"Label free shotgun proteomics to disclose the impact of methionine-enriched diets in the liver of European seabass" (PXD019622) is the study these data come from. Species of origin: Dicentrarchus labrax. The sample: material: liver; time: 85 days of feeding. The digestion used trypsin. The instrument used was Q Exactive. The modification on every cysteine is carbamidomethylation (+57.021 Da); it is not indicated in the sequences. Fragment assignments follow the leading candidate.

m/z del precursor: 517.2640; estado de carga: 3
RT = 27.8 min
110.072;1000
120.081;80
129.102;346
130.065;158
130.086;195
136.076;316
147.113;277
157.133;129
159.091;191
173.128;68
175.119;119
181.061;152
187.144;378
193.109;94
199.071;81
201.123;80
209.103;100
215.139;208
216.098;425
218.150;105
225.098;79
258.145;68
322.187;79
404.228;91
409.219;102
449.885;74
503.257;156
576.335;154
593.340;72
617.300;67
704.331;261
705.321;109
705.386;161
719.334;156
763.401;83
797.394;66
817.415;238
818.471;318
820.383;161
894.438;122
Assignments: 110.07 (immonium H); 129.10 (y1-H2O); 130.09 (y1-NH3); 147.11 (y1); 157.13 (a2); 159.09 (immonium W); 201.12 (y2-NH3); 218.15 (y2); 322.19 (b3); 404.23 (y3); 409.22 (b4); 593.34 (b6); 719.33 (y6); 820.38 (y7)
Likeliest peptide: LAHSLAHTGEEWAK (0.99)
Calculated monoisotopic mass: 1548.7685 Da
Intensity explained: 42%
Bond coverage: 8 of 13
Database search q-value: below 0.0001
Residues whose order the peaks leave open: L1-H3, L5-A6, G9-E11